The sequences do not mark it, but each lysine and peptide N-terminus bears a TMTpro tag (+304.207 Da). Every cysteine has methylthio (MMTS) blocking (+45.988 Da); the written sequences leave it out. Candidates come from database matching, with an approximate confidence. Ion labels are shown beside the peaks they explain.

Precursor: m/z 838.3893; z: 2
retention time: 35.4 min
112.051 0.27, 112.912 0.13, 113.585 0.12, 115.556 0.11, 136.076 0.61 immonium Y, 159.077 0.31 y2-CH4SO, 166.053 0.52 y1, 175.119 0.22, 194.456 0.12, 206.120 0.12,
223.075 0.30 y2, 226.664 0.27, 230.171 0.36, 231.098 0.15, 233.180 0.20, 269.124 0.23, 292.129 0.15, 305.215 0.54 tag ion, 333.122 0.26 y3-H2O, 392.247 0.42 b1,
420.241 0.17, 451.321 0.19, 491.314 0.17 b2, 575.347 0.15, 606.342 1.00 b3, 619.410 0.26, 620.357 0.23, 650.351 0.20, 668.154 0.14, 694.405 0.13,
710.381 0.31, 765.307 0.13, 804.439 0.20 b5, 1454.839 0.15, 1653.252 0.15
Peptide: SVDPTQTEYQGM[Oxidation] (confidence 0.99)
Mods: oxidation on M12 | Formula: C64[13C]7H111N15[15N]2O27S | Theoretical neutral mass: 1674.7732 Da | Explained intensity: 48% | Backbone bonds with an ion: 6 of 11 | Protein match: Cold shock domain-containing protein E1 (CSDE1, O75534) | Cleavage: one end was not made by the enzyme | Order not fixed by the main ion series: P4-T5, Q6-Q10

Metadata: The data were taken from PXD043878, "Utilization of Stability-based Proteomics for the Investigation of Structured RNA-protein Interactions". This one is from Homo sapiens. Conditions of this sample: strain: LNCaP; material: nuclear lysate. Cleavage enzyme: trypsin. Acquisition: HCD on Orbitrap Exploris 480.